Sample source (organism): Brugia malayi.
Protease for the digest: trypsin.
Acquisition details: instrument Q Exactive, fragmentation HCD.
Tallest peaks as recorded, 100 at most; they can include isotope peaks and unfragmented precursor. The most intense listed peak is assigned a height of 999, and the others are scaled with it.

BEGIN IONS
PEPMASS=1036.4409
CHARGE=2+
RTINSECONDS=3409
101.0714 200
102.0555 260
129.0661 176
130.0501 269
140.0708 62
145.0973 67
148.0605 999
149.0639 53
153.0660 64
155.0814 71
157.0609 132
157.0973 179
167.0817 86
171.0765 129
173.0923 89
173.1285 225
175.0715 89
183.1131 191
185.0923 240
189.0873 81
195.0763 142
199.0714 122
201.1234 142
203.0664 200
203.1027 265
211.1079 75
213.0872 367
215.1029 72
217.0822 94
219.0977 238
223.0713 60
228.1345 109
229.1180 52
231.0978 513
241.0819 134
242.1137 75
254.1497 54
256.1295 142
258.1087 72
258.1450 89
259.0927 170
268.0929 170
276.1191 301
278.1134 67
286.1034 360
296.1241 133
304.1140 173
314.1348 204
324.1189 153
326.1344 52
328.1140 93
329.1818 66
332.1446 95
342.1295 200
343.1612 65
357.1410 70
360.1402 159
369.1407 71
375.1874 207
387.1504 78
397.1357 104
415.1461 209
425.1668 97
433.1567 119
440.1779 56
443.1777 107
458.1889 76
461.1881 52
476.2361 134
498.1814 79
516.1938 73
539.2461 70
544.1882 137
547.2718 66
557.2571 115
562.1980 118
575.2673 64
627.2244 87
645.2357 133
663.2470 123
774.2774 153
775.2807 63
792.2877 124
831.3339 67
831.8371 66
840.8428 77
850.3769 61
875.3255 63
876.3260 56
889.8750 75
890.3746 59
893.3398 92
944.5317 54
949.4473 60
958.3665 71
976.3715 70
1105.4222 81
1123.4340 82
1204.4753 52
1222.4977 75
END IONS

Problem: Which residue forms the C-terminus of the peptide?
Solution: Residue: glutamate (E).

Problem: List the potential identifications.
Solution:
- SDTEETETTEVDSTATVGAE | 99%

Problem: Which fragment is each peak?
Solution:
148.0605  y1
286.1034  b3-H2O
276.1191  y3
130.0501  y1-H2O
102.0555  E immonium
219.0977  y2
415.1461  b4-H2O
375.1874  y4
314.1348  int(TET-H2O)
203.0664  b2
342.1295  int(TEE-H2O)
304.1140  b3
360.1402  int(TEE)
774.2774  b7-H2O
544.1882  b5-H2O
476.2361  y5
645.2357  b6-H2O
792.2877  b7
663.2470  b6
433.1567  b4
562.1980  b5
228.1345  int(VGA)
332.1446  int(TET)
893.3398  b8
258.1450  int(TVG)
175.0715  a2
1123.4340  b10
1105.4222  b10-H2O
1222.4977  b11
258.1087  y3-H2O
976.3715  b9-H2O
329.1818  int(ATVG)
547.2718  y6
775.2807  b7-H2O+i
875.3255  b8-H2O
850.3769  y9
949.4473  y10
876.3260  b8-H2O+i
149.0639  y1+i
1204.4753  b11-H2O
461.1881  int(TEET)

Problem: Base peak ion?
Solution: m/z 148.0605, ion y1, the last residue (E), charge 1+.

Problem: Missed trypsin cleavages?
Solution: None.

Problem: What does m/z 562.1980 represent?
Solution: Ion: b5. m/z: 562.1980. Corresponds to the first 5 residues (SDTEE), charge 1+.